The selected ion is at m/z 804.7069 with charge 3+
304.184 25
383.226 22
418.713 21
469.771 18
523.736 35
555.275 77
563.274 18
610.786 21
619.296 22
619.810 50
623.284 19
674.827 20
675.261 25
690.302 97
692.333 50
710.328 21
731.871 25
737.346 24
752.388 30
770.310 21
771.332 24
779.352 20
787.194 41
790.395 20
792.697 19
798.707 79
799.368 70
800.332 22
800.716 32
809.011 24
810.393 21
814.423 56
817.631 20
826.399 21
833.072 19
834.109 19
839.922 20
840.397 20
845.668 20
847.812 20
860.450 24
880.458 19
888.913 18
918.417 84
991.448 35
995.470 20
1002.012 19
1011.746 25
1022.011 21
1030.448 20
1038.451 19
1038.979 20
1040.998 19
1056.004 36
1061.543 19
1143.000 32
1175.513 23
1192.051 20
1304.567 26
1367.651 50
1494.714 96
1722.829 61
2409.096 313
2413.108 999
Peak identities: no assignments
Call: unassigned
Measured neutral mass: 2411.099 Da

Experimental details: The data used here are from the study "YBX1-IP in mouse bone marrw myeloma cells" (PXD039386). The origin of the sample is Mus musculus. Sample conditions: material: bone marrow myeloma cells; treatment: immunoprecipitation with anti-YBX1 antibody; extract: YBX1 immunoprecipitate, in-gel trypsin digest. Protease for the digest: trypsin. Recorded with CID fragmentation (instrument: Q Exactive HF).